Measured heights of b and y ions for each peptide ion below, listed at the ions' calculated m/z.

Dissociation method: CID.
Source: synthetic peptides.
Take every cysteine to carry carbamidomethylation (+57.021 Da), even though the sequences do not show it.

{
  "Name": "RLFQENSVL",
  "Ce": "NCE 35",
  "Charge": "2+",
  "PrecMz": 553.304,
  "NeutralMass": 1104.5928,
  "mz": [231.170, 394.706, 417.261, 438.222, 487.756, 545.319, 674.362, 788.405, 875.437, 974.505],
  "intensity": [2, 2, 1, 7, 100, 8, 2, 2, 9, 12],
  "assignment": ["y2", "b6(2+)", "b3", "b7(2+)", "b8(2+)", "b4", "b5", "b6", "b7", "b8"]
}

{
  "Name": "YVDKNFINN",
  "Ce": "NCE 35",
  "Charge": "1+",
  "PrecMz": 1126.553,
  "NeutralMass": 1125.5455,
  "mz": [506.261, 507.256, 620.304, 621.299, 749.394, 767.372, 864.421, 880.456, 994.499],
  "intensity": [6, 2, 21, 5, 19, 35, 18, 100, 54],
  "assignment": ["b4", "y4", "b5", "y5", "y6", "b6", "y7", "b7", "b8"]
}

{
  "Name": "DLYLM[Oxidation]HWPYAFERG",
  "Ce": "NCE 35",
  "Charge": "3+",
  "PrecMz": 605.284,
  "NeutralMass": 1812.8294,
  "mz": [229.118, 254.629, 290.148, 361.183, 392.182, 420.206, 488.223, 505.266, 508.251, 513.246, 536.750, 579.289, 581.775, 618.281, 652.301, 653.800, 655.293, 711.835, 727.334, 742.352, 789.360, 791.855, 793.366, 839.405, 975.439],
  "intensity": [10, 1, 1, 4, 12, 15, 8, 7, 21, 4, 7, 33, 18, 19, 4, 14, 23, 46, 4, 15, 2, 1, 100, 14, 8],
  "assignment": ["b2", "y4(2+)", "y5(2+)", "y3", "b3", "y7(2+)", "b7(2+)", "b4", "y4", "y8(2+)", "b8(2+)", "y5", "y9(2+)", "b9(2+)", "b5", "b10(2+)", "y10(2+)", "y11(2+)", "b11(2+)", "y6", "b6", "b12(2+)", "y12(2+)", "y7", "b7"]
}

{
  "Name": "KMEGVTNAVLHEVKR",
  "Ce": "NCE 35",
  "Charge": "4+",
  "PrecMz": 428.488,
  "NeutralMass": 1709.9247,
  "mz": [175.119, 201.645, 260.143, 261.161, 273.141, 294.184, 317.863, 323.665, 334.696, 355.877, 380.687, 389.185, 389.560, 391.238, 394.210, 402.282, 416.205, 422.582, 440.772, 441.589, 446.207, 465.739, 476.290, 522.281, 528.284, 531.325, 533.312, 545.275, 583.836, 646.323, 655.332, 661.881, 668.384, 726.402, 760.366, 831.403],
  "intensity": [2, 6, 3, 3, 2, 6, 8, 13, 13, 26, 2, 1, 68, 81, 2, 8, 20, 2, 48, 37, 14, 1, 71, 8, 28, 3, 100, 48, 18, 9, 4, 6, 2, 2, 6, 3],
  "assignment": ["y1", "y3(2+)", "b2", "y6(3+)", "b5(2+)", "y7(3+)", "y8(3+)", "b6(2+)", "y5(2+)", "y9(3+)", "b7(2+)", "b3", "y10(3+)", "y6(2+)", "b11(3+)", "y3", "b8(2+)", "y11(3+)", "y7(2+)", "y12(3+)", "b4", "b9(2+)", "y8(2+)", "b10(2+)", "y14(3+)", "y4", "y9(2+)", "b5", "y10(2+)", "b6", "b12(2+)", "y12(2+)", "y5", "y13(2+)", "b7", "b8"]
}

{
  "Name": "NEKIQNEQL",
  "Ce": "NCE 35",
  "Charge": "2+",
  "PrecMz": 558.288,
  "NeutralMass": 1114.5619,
  "mz": [243.140, 244.093, 260.160, 372.188, 389.203, 428.712, 485.272, 492.741, 501.267, 503.246, 613.330, 631.305, 727.373, 744.389, 856.416, 872.484, 984.474],
  "intensity": [6, 15, 12, 21, 8, 9, 31, 100, 4, 35, 53, 16, 15, 19, 26, 22, 4],
  "assignment": ["b4(2+)", "b2", "y2", "b3", "y3", "b7(2+)", "b4", "b8(2+)", "y8(2+)", "y4", "b5", "y5", "b6", "y6", "b7", "y7", "b8"]
}

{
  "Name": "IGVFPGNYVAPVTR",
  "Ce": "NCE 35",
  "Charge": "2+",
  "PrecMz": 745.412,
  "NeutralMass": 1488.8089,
  "mz": [270.181, 417.250, 472.288, 514.302, 537.291, 543.325, 610.825, 642.393, 660.359, 685.367, 688.870, 805.457, 848.430, 919.500, 947.499, 976.521, 1018.536, 1073.574, 1115.588, 1214.657, 1220.642],
  "intensity": [6, 8, 24, 2, 42, 21, 50, 14, 2, 2, 1, 7, 4, 3, 8, 6, 12, 100, 2, 2, 4],
  "assignment": ["b3", "b4", "y4", "b5", "y10(2+)", "y5", "y11(2+)", "y6", "y12(2+)", "b7", "y13(2+)", "y7", "b8", "y8", "b9", "y9", "b10", "y10", "b11", "b12", "y11"]
}

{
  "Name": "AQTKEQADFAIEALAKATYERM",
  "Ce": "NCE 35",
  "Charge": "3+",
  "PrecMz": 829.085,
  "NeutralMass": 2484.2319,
  "mz": [301.151, 306.159, 385.679, 429.246, 435.202, 449.726, 485.245, 510.243, 541.787, 545.762, 558.288, 577.305, 598.265, 602.304, 641.827, 666.825, 686.347, 698.369, 699.313, 702.344, 733.887, 757.384, 758.886, 770.350, 794.404, 807.421, 858.452, 864.935, 872.411, 893.970, 898.445, 900.453, 944.494, 964.483, 969.482, 1019.479, 1026.026, 1029.004, 1082.566, 1090.516, 1093.052, 1143.575, 1153.603, 1168.598, 1203.600, 1282.646, 1332.643, 1395.730, 1403.680, 1466.767, 1516.764, 1587.801, 1613.836],
  "intensity": [3, 4, 2, 2, 3, 5, 3, 3, 5, 4, 11, 11, 12, 6, 9, 8, 7, 19, 46, 14, 4, 28, 7, 76, 5, 15, 3, 17, 11, 11, 44, 35, 7, 42, 40, 16, 1, 100, 16, 16, 36, 65, 16, 3, 4, 12, 4, 4, 3, 2, 3, 4, 1],
  "assignment": ["b3", "y2", "y6(2+)", "b4", "y3", "y7(2+)", "y8(2+)", "b9(2+)", "y9(2+)", "b10(2+)", "b5", "y10(2+)", "y4", "b11(2+)", "y11(2+)", "b12(2+)", "b6", "y12(2+)", "y5", "b13(2+)", "y13(2+)", "b7", "b14(2+)", "y6", "b15(2+)", "y14(2+)", "b16(2+)", "y15(2+)", "b8", "b17(2+)", "y7", "y16(2+)", "b18(2+)", "y17(2+)", "y8", "b9", "b19(2+)", "y18(2+)", "y9", "b10", "y19(2+)", "y20(2+)", "y10", "b21(2+)", "b11", "y11", "b12", "y12", "b13", "y13", "b14", "b15", "y14"]
}

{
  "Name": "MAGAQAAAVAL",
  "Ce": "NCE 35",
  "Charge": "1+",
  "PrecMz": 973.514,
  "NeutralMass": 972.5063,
  "mz": [444.282, 459.202, 515.319, 530.239, 601.276, 643.377, 672.313, 714.414, 771.436, 842.473],
  "intensity": [1, 2, 4, 3, 6, 12, 20, 6, 100, 79],
  "assignment": ["y5", "b5", "y6", "b6", "b7", "y7", "b8", "y8", "y9", "y10"]
}

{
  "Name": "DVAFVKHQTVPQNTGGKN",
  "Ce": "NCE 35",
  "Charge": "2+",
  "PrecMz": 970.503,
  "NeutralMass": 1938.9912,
  "mz": [375.199, 433.208, 457.738, 476.246, 532.277, 572.291, 590.289, 640.821, 704.868, 754.402, 783.407, 797.430, 815.401, 827.937, 840.429, 863.455, 904.476, 912.989, 914.469, 925.489, 1015.517, 1026.537, 1125.605, 1143.575, 1222.658, 1280.634, 1350.716, 1408.729, 1464.759],
  "intensity": [1, 6, 2, 2, 7, 2, 3, 3, 6, 5, 3, 7, 100, 4, 6, 4, 46, 11, 8, 11, 5, 6, 83, 4, 2, 24, 3, 11, 3],
  "assignment": ["y4", "b4", "y9(2+)", "y5", "b5", "y11(2+)", "y6", "y12(2+)", "y13(2+)", "y14(2+)", "b14(2+)", "b7", "y8", "y15(2+)", "b16(2+)", "y16(2+)", "b17(2+)", "y17(2+)", "y9", "b8", "y10", "b9", "b10", "y11", "b11", "y12", "b12", "y13", "b13"]
}

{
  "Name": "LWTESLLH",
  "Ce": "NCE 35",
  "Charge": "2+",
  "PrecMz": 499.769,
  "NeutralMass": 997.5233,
  "mz": [156.077, 300.171, 382.245, 401.218, 443.227, 469.277, 530.261, 598.320, 699.367, 843.461, 885.446],
  "intensity": [2, 50, 2, 5, 3, 6, 2, 9, 100, 2, 2],
  "assignment": ["y1", "b2", "y3", "b3", "y7(2+)", "y4", "b4", "y5", "y6", "b7", "y7"]
}

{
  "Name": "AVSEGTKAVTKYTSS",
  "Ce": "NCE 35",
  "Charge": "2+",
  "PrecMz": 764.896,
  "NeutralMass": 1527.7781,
  "mz": [258.145, 294.130, 387.187, 393.206, 422.232, 428.724, 444.209, 457.193, 472.756, 492.772, 536.803, 543.295, 545.257, 571.806, 585.288, 618.335, 636.328, 668.859, 673.352, 679.844, 686.336, 712.375, 729.378, 744.389, 785.404, 843.457, 856.441, 944.505, 984.536, 1072.600, 1085.584, 1142.605, 1235.663, 1271.648, 1336.711, 1358.680],
  "intensity": [11, 3, 7, 13, 3, 5, 5, 26, 2, 4, 6, 5, 26, 18, 43, 55, 19, 59, 46, 93, 79, 92, 31, 39, 27, 97, 66, 46, 35, 100, 13, 34, 32, 4, 3, 16],
  "assignment": ["b3", "y3", "b4", "y7(2+)", "b9(2+)", "y8(2+)", "b5", "y4", "b10(2+)", "y9(2+)", "b11(2+)", "y10(2+)", "b6", "y11(2+)", "y5", "b12(2+)", "y12(2+)", "b13(2+)", "b7", "y13(2+)", "y6", "b14(2+)", "y14(2+)", "b8", "y7", "b9", "y8", "b10", "y9", "b11", "y10", "y11", "b12", "y12", "b13", "y13"]
}

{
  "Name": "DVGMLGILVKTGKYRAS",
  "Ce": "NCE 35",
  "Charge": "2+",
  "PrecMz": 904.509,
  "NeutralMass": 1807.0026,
  "mz": [272.124, 333.188, 403.165, 455.759, 496.251, 505.293, 516.249, 561.835, 573.270, 618.377, 624.346, 646.888, 656.886, 681.368, 686.354, 703.430, 738.418, 768.950, 782.416, 797.461, 799.438, 816.469, 846.995, 851.987, 910.510, 1009.579, 1026.602, 1122.663, 1127.649, 1184.671, 1235.747, 1292.769, 1312.766, 1405.853, 1475.829, 1593.915],
  "intensity": [7, 5, 5, 1, 17, 3, 6, 4, 14, 4, 8, 23, 4, 36, 21, 19, 4, 12, 71, 31, 28, 22, 83, 37, 52, 71, 2, 100, 17, 3, 14, 59, 9, 14, 2, 2],
  "assignment": ["b3", "y3", "b4", "y8(2+)", "y4", "y9(2+)", "b5", "y10(2+)", "b6", "y11(2+)", "y5", "y12(2+)", "b13(2+)", "y6", "b7", "y13(2+)", "b14(2+)", "y14(2+)", "y7", "y15(2+)", "b8", "b15(2+)", "y16(2+)", "b16(2+)", "y8", "y9", "b10", "y10", "b11", "b12", "y11", "y12", "b13", "y13", "b14", "y15"]
}